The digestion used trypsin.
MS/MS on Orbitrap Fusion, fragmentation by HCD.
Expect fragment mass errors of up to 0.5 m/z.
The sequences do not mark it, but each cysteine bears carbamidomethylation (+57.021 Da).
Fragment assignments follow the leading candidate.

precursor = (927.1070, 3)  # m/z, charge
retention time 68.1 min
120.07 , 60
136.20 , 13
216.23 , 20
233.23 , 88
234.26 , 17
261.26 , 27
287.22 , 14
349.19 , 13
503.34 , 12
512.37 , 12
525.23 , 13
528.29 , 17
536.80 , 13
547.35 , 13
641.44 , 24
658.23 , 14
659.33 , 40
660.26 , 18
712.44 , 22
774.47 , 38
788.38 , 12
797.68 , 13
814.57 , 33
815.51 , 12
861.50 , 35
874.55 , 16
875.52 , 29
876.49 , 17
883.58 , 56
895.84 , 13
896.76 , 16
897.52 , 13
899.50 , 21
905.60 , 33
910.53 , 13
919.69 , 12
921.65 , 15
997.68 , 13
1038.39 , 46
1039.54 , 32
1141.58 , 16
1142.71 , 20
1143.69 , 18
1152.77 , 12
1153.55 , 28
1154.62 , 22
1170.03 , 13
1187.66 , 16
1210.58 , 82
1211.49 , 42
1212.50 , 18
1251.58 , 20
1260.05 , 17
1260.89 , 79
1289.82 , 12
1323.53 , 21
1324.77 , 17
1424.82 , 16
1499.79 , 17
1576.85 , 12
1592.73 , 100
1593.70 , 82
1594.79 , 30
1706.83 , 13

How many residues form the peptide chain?
25 amino acid residues.

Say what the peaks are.
349.19 y(3); 512.37 y(4); 659.33 y(5); 774.47 y(6); 875.52 y(7); 1153.55 y(9); 1210.58 y(10); 1323.53 y(11); 1424.82 y(12); 1592.73 y(14); 1152.77 y(21) 2+; 261.26 b(2); 547.35 b(5); 1187.66 b(11); 641.44 y(5)-H2O; 233.23 a(2); 1038.39 y(8) or y(18) 2+; 1260.05 y(23) 2+ or b(23) 2+; 120.07 Imm-F; 136.20 Imm-Y; 660.26 y(5) 13C; 876.49 y(7) 13C; 1154.62 y(9) 13C; 1211.49 y(10) 13C; 1593.70 y(14) 13C

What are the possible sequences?
FISQASATMHLPATIGDYTDFYSSR (secure, 99%)

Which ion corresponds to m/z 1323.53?
mz=1323.53; ion=y(11); description=the last 11 residues (IGDYTDFYSSR), charge 1+

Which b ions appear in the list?
b2, b5 and b11.

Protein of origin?
Fumarylacetoacetase (FAH, P16930), residues 107 to 131.

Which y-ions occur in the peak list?
y3, y4, y5, y6, y7, y9, y10, y11, y12, y14 and y21.